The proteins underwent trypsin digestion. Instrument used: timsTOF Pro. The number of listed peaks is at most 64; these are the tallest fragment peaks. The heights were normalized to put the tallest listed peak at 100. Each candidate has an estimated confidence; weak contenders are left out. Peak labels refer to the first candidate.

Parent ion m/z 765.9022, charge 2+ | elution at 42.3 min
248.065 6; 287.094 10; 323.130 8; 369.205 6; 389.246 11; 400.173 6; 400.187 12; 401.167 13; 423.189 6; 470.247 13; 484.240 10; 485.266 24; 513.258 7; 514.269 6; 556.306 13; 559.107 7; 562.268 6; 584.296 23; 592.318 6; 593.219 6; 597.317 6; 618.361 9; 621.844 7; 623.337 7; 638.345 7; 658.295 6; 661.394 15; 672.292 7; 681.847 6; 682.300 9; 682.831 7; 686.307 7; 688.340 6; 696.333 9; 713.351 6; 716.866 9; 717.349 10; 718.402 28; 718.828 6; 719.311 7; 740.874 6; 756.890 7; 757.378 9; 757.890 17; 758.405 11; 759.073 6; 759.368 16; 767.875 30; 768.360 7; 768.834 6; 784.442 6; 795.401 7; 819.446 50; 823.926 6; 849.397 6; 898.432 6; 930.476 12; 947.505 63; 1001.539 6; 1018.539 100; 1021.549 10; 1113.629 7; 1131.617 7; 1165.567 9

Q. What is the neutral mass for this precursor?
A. (m/z − 1.00728) × 2 = 1529.790 Da.

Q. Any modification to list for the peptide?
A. No reportable modification.

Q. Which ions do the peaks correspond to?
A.
* 389.246 = y3 +ITR
* 718.402 = y6 +TLD
* 819.446 = y7 +T
* 947.505 = y8 +Q
* 1018.539 = y9 +A
* 1131.617 = y10 +I
* 623.337 = y11++ +N
* 400.173 = b4
* 513.258 = b5 +I
* 584.296 = b6 +A
* 930.476 = y8-NH3
* 485.266 = a5
* 756.890 = parent-H2O++
* 757.378 = parent-NH3++
* 287.094 = DGN internal

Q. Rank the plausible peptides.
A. IDGNIAQTTLDITR
Confidence: secure, 99%

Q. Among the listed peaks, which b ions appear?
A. b4, b5 and b6.